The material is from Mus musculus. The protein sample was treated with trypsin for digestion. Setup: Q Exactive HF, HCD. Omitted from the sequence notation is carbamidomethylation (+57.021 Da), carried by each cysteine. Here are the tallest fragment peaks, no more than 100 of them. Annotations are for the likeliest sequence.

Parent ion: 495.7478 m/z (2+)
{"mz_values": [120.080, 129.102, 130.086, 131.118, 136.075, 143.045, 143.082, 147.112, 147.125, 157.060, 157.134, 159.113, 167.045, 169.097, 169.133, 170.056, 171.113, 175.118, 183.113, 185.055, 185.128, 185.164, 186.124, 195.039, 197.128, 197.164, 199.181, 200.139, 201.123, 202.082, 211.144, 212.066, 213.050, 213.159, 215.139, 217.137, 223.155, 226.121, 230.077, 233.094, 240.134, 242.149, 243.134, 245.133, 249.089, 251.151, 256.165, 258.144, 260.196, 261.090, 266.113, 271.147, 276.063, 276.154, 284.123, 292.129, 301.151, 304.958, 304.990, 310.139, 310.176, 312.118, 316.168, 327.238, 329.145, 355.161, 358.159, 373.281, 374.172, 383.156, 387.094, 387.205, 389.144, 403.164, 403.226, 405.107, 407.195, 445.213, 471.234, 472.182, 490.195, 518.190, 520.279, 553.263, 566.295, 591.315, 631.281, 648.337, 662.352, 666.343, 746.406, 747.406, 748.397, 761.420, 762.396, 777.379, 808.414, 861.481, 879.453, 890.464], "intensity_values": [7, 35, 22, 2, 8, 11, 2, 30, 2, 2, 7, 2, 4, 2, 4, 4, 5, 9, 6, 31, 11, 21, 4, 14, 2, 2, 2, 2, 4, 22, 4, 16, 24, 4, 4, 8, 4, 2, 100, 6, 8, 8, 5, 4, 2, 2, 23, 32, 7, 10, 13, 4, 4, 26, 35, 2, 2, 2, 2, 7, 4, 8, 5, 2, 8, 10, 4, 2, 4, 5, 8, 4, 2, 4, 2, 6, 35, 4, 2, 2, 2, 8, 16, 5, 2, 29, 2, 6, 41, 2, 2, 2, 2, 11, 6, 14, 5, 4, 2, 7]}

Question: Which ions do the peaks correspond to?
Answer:
y1	147.11
y2	276.15
y3	407.20
y4	520.28
y5	591.32
y6	662.35
y7	761.42
b2	230.08
b3	329.15
y1-H2O	129.10
y1-NH3	130.09
y2-H2O	258.14
b2-H2O	212.07
b2-NH3	213.05
b3-NH3	312.12
b4-NH3	383.16
b6-H2O	566.30
a2	202.08
a3	301.15
internal AA	143.08
internal AL-CO	157.13
internal VA	171.11
internal AL	185.13
internal LM-CO	217.14
internal ME-CO	233.09
internal VAA	242.15
internal LM	245.13
internal AAL	256.17
internal ME	261.09
internal ALM	316.17
internal LME	374.17
internal AALM	387.21
internal ALME	445.21

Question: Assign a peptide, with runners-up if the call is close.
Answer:
1. DNVAALMEK | 99%

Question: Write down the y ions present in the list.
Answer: y1, y2, y3, y4, y5, y6 and y7.

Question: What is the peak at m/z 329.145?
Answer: mz=329.145; ion=b3; description=the first 3 residues (DNV), charge 1+